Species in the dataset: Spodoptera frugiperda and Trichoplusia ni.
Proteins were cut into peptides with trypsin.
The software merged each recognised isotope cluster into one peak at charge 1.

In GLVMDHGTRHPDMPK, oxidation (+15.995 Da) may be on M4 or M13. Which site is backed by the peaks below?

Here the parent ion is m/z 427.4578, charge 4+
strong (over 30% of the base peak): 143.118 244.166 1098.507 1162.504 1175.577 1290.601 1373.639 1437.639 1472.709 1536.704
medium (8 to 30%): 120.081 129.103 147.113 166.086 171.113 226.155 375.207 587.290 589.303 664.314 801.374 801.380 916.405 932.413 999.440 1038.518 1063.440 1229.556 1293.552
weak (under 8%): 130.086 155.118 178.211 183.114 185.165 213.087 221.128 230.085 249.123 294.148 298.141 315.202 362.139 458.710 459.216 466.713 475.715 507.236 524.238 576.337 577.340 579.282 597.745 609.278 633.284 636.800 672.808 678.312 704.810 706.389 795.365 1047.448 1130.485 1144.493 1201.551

M4 carries the modification: GLVM[Oxidation]DHGTRHPDMPK. ion(s): y9 at 1038.518, y10 at 1175.577 and y11 at 1290.601 | fits: M4 | does not fit: M13.

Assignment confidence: confident
Explained peaks: 129.10 is y1-H2O | 130.09 is y1-NH3 | 143.12 is a2 | 147.11 is y1 | 171.11 is b2 | 213.09 is PD internal | 226.16 is y2-H2O | 244.17 is y2 | 294.15 is y5++ | 362.14 is VM[Oxidation]D internal | 375.21 is y3 | 579.28 is y10-H2O++ | 587.29 is y5 | 636.80 is y11-H2O++ | 1038.52 is y9 | 1175.58 is y10 | 1290.60 is y11 | 1373.64 is y12-CH4SO | 1437.64 is y12 | 1472.71 is y13-CH4SO | 1536.70 is y13